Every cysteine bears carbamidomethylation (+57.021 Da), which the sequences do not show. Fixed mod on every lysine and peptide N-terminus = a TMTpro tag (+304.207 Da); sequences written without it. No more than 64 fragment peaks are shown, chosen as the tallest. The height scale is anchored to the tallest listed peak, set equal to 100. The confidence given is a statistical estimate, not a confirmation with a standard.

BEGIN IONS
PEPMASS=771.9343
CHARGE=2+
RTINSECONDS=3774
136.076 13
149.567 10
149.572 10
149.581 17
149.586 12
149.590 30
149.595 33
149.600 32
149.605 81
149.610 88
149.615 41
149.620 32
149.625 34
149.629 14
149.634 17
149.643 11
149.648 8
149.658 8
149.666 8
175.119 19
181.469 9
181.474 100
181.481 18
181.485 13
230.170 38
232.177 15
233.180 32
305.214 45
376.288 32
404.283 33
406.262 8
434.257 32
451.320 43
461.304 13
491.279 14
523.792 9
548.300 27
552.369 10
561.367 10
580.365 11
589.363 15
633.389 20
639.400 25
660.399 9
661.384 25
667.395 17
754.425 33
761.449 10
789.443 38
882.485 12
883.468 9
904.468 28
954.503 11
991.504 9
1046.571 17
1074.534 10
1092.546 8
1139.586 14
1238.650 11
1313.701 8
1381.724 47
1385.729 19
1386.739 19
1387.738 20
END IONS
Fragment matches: {"305.214": "whole tag", "406.262": "a1", "434.257": "b1", "451.320": "y1", "491.279": "b2", "548.300": "b3", "580.365": "y2", "633.389": "a4", "661.384": "b4", "667.395": "y3", "754.425": "y4", "761.449": "a5", "789.443": "b5", "882.485": "y5", "1074.534": "b8-H2O", "1092.546": "b8"}
Best match: EGGIQSSEK (confidence 0.99)
Mods: only the fixed ones
Elemental formula: C53[13C]14H113N13[15N]4O23
Theoretical neutral mass: 1541.8546 Da
Share of listed intensity explained: 24%
Bond coverage: 8 of 8
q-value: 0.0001
Protein: Trafficking protein particle complex 8 (Trappc8, A0A286YCX6)
Protein's organism: Mus musculus
Probable second peptide in the scan: VGQAEDSTK, 2+, precursor 771.93. Ions: b2 461.304, y2 552.369, b3 589.363, y3 639.400, b4 660.399, y5 883.468, b6 904.468, y6 954.503, b7 991.504, y8 1139.586

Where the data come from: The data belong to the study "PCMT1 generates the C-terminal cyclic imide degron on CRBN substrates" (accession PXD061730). The study covers Homo sapiens and Mus musculus. Enzymatic digestion was performed using trypsin. Spectra were acquired by HCD fragmentation; the instrument was Orbitrap Eclipse.